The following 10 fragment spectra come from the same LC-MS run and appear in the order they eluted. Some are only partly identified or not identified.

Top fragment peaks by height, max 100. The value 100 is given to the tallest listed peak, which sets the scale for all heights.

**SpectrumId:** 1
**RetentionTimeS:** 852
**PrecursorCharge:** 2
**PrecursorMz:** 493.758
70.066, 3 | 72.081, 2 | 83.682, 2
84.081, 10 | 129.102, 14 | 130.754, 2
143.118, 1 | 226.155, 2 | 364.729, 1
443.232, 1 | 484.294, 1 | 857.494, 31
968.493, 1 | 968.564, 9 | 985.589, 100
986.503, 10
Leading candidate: no reliable match

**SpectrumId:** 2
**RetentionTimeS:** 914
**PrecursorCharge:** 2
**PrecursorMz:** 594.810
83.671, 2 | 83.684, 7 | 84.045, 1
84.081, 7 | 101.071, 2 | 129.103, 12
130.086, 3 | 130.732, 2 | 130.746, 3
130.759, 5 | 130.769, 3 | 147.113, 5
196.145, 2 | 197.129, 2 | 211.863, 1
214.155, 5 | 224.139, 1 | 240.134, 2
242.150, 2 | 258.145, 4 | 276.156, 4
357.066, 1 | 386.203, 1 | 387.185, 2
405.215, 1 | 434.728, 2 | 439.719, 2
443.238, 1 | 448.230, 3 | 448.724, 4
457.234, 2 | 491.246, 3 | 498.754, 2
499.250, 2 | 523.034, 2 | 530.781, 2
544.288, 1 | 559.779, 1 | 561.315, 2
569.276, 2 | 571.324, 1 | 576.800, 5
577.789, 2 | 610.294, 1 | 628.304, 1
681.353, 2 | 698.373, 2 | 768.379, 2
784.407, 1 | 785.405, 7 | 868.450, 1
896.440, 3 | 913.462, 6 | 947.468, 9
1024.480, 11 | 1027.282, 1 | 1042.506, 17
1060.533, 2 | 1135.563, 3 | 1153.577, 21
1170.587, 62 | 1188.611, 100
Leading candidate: KQWRGEQEK (prob. 95%)
Peak annotations:
  147.113 y1
  276.156 y2
  443.238 b3
  785.405 b6
  913.462 b7
  457.234 b7^2+
  1042.506 b8
  129.103 y1-H2O
  130.086 y1-NH3
  258.145 y2-H2O
  386.203 y3-H2O
  387.185 y3-NH3
  240.134 b2-NH3
  768.379 b6-NH3
  896.440 b7-NH3
  448.230 b7-H2O^2+
  448.724 b7-NH3^2+
  1188.611 prec
  84.045 Imm-E-H2O
  84.081 Imm-K-NH3
  101.071 Imm-Q

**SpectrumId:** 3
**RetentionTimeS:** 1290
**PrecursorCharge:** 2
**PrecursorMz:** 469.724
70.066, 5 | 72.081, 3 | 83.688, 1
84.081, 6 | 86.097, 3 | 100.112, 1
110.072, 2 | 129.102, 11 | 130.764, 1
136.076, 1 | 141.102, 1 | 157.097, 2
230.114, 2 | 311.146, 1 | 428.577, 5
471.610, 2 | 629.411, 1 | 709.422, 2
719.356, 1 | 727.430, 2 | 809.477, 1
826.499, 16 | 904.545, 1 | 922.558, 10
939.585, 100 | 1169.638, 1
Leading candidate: unassigned

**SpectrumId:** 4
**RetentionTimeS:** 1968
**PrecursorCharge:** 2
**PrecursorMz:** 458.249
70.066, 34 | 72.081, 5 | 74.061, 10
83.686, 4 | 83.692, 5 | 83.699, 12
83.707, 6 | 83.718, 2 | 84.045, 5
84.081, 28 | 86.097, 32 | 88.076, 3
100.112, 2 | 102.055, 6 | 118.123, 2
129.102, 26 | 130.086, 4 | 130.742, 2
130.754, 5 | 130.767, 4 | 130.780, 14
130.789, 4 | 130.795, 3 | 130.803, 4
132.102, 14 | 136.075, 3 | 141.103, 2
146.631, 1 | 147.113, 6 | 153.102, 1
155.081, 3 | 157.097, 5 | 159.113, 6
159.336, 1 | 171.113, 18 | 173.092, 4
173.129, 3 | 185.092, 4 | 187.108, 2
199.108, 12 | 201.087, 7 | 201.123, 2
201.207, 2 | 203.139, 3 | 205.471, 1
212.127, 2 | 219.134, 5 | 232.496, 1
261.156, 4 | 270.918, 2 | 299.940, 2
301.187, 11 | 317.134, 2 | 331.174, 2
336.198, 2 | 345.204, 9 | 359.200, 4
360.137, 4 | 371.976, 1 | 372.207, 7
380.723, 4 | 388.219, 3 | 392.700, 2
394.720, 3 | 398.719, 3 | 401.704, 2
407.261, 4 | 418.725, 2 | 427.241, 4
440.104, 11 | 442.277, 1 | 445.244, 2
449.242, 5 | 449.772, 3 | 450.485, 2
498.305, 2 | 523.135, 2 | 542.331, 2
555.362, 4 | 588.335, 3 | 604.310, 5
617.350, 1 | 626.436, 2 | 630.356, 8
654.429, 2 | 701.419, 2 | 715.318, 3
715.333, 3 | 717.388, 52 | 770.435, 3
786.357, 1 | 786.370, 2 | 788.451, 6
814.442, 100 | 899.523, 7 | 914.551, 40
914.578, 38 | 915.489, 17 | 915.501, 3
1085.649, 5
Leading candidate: no peptide assigned

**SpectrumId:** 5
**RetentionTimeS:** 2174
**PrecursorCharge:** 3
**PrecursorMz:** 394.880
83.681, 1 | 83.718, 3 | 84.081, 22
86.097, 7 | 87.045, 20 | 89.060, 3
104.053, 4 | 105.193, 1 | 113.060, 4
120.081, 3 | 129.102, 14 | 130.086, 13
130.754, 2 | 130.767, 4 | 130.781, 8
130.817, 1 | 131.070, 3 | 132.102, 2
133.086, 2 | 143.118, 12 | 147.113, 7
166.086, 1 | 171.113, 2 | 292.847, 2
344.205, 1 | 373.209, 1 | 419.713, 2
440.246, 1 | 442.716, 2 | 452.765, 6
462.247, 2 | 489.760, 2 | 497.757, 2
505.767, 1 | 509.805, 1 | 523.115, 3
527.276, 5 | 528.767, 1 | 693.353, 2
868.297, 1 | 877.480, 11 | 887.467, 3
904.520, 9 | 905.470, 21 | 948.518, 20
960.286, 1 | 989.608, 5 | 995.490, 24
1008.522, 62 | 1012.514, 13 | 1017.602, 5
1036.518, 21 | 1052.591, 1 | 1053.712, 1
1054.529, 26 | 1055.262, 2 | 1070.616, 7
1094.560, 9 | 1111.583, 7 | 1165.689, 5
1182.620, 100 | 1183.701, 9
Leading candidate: unidentified

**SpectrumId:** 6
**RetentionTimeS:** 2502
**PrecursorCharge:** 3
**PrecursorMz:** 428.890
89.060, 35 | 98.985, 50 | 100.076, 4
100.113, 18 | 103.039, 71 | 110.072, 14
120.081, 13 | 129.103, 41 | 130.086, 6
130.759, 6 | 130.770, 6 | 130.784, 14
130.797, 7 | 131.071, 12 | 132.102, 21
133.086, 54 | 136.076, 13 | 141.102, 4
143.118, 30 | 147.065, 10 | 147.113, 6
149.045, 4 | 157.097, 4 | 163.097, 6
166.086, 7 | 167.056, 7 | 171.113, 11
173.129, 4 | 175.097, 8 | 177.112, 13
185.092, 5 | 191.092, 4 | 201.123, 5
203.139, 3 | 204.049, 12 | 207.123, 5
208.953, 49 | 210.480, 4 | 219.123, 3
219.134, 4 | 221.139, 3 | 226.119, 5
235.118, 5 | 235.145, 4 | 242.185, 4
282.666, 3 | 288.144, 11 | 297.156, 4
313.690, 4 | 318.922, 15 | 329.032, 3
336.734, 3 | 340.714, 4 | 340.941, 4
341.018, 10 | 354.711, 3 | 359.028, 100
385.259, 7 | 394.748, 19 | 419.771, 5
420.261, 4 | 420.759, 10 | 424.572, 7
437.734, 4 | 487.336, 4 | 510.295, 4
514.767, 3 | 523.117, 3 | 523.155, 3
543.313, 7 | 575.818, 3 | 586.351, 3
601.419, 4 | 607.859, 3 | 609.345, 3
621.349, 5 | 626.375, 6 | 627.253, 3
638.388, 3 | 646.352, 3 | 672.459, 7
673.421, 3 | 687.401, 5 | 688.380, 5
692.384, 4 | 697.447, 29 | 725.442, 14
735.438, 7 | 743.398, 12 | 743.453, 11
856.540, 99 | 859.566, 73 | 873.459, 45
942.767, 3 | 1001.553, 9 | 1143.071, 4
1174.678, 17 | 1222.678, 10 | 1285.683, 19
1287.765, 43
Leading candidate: no confident match

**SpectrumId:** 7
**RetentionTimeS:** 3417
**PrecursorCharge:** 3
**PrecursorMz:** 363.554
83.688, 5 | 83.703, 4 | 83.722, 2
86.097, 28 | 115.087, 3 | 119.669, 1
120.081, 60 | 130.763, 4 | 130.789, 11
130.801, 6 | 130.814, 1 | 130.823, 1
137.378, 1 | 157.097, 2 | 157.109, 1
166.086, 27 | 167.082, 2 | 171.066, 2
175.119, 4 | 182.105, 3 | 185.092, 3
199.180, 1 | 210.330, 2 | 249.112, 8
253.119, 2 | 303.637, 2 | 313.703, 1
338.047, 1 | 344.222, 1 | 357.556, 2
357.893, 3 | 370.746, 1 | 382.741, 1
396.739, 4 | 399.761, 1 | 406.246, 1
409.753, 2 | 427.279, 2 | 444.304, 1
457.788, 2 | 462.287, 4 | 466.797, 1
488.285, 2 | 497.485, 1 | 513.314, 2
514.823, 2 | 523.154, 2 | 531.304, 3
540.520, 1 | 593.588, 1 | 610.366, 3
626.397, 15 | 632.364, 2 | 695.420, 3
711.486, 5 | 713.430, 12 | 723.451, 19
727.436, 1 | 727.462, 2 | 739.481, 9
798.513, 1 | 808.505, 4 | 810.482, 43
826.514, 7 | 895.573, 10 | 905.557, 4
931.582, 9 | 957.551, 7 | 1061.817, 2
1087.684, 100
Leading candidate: GVLSRLPSLF (prob. 95%)
Peak annotations:
  166.086 y1
  157.097 b2
  513.314 b5
  626.397 b6
  313.703 b6^2+
  723.451 b7
  810.482 b8
  462.287 b9^2+
  396.739 b8-H2O^2+
  905.557 b9-H2O
  167.082 internal PS-H2O
  185.092 internal PS
  86.097 Imm-L/I
  120.081 Imm-F

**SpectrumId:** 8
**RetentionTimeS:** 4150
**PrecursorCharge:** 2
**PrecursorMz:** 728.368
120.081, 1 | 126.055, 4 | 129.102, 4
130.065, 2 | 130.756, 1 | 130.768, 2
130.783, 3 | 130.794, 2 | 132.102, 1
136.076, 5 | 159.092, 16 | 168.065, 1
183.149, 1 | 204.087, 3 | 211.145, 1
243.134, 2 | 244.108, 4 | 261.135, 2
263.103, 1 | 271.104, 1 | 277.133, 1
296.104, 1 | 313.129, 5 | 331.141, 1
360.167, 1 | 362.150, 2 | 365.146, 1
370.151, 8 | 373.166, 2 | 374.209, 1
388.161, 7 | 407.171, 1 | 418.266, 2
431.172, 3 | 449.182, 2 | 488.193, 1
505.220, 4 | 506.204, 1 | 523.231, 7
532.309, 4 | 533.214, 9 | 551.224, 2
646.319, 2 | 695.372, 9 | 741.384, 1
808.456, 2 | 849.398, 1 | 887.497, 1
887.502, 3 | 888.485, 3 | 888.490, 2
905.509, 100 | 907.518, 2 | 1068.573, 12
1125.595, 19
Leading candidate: GSWGYPIYNGTLK (prob. 99%)
Peak annotations:
  418.266 y4
  532.309 y5
  695.372 y6
  808.456 y7
  905.509 y8
  1068.573 y9
  1125.595 y10
  331.141 b3
  388.161 b4
  551.224 b5
  129.102 y1-H2O
  887.497 y8-H2O
  888.485 y8-NH3
  313.129 b3-H2O
  370.151 b4-H2O
  533.214 b5-H2O
  360.167 a4
  523.231 a5
  183.149 internal PI-CO
  211.145 internal PI
  244.108 internal WG
  374.209 internal YPI
  407.171 internal WGY
  646.319 internal PIYNGT
  136.076 Imm-Y
  159.092 Imm-W

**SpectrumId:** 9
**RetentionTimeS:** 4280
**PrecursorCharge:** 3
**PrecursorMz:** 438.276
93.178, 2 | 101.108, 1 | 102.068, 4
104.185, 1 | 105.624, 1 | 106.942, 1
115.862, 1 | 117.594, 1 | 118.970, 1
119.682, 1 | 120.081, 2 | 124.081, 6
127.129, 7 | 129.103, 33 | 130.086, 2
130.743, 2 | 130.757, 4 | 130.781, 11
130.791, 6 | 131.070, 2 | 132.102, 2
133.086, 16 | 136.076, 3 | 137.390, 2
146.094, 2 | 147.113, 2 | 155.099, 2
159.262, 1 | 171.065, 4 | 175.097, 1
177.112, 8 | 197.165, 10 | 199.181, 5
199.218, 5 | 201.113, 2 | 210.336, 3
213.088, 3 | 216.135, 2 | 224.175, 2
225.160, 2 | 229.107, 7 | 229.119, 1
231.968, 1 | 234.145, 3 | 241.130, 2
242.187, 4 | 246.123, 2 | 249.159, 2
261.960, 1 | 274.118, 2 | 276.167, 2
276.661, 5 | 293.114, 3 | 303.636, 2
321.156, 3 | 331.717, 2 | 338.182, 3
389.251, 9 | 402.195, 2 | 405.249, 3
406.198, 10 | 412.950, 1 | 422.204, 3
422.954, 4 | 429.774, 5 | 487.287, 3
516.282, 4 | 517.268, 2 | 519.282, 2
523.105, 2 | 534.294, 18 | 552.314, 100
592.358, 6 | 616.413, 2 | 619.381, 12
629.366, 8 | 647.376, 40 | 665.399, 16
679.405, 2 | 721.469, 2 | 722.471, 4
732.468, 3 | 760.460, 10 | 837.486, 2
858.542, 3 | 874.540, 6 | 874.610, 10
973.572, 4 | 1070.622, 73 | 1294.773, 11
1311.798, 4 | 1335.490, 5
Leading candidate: no confident match

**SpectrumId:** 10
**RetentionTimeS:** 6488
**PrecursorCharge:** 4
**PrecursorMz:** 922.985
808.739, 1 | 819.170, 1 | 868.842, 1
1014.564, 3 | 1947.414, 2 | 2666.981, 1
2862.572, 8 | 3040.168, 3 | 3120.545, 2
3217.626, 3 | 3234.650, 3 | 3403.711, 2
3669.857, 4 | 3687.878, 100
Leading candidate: no peptide assigned

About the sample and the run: Organism(s): Homo sapiens. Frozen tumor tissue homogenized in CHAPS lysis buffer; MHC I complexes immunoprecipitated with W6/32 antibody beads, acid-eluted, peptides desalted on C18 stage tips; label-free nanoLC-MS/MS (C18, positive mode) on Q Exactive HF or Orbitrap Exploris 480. Experimental condition: material: lung tumor tissue; clinical group: non-small cell lung carcinoma; extract: MHC class I immunoprecipitation (W6/32), eluted peptides. Protease: none.